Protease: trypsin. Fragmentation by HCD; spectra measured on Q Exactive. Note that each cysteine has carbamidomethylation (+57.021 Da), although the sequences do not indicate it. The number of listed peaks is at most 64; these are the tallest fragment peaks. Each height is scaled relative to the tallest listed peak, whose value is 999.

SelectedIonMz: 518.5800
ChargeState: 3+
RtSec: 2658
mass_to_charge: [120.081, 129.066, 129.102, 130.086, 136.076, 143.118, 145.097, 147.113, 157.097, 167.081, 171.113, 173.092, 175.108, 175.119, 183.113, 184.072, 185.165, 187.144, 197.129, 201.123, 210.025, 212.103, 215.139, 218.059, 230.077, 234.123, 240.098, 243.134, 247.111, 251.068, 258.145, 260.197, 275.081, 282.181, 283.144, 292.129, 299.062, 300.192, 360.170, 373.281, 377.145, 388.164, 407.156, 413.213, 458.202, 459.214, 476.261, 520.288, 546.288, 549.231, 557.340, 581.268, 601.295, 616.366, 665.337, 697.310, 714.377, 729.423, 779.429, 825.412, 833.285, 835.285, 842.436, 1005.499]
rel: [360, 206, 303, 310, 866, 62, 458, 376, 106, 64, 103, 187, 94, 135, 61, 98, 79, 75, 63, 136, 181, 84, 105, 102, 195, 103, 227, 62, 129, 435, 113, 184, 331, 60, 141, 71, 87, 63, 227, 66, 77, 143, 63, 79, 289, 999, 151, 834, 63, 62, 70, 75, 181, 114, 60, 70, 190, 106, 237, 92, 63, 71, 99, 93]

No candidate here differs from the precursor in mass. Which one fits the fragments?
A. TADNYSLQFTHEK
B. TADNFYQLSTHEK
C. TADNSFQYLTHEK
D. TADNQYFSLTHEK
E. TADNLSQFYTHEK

Best fit: B
A count of matched b and y ions gives 3 for A, 8 for B, 3 for C, 4 for D and 3 for E.

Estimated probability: 0.99
Peak annotations: 147.113 y1, 413.213 y3, 601.295 y5, 714.377 y6, 842.436 y7, 1005.499 y8, 173.092 b2, 549.231 b5, 129.102 y1-H2O, 130.086 y1-NH3, 258.145 y2-H2O, 825.412 y7-NH3, 145.097 a2, 377.145 internal-DNF, 120.081 imm. F, 136.076 imm. Y